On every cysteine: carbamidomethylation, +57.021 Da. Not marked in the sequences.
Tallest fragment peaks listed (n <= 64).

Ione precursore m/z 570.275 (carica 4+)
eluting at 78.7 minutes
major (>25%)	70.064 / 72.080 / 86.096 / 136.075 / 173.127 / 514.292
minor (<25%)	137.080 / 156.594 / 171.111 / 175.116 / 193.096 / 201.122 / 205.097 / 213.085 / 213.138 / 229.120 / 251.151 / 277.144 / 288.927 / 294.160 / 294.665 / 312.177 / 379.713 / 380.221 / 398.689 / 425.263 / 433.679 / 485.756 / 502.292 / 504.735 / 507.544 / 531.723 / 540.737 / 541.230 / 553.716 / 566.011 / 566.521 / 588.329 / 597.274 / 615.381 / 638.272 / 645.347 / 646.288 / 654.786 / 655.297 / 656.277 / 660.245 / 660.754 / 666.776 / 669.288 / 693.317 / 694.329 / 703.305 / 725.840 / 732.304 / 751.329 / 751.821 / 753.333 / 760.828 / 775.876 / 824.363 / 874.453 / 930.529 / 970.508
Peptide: TVVDGEQVVDLDPDIGYLHR + a calcium ion in place of two protons (+37.947 Da) (site open) - 0.40
Peaks accounted for:
- y1, 175.116
- y2, 312.177
- y2^2+, 156.594
- y3, 425.263
- y3^2+, 213.138
- y4, 588.329
- y4^2+, 294.665
- y5, 645.347
- y6^2+, 379.713
- y8, 970.508
- y8^2+, 485.756
- y12^2+, 725.840
- y18^3+, 693.317
- b2, 201.122
- a2, 173.127
- precursor-NH3^4+, 566.011
- int. IG, 171.111
- int. DP, 213.085
- int. LD, 229.120
- int. LH, 251.151
- Imm-P, 70.064
- Imm-V, 72.080
- Imm-L/I, 86.096
- Imm-Y, 136.075
- Imm-Y isotope, 137.080

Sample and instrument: Organism of origin: Haloferax mediterranei ATCC 33500. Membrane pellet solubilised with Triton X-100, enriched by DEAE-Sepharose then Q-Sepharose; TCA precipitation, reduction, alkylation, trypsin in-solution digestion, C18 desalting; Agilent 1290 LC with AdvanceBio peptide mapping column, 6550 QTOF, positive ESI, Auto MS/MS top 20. Sample details: strain: R-4 (ATCC 33500); material: membrane fraction (detergent micelles); genotype: wild type; treatment: anaerobic with 50 mM nitrate (denitrifying); time: 6 days anaerobic incubation; medium: 20% salt water with 0.5% yeast extract; extract: Triton X-100 solubilised membrane proteins; method: reversed-phase peptide LC, positive ESI QTOF, Auto MS/MS. The peptides result from digestion with trypsin. The peptide ions were fragmented by CID.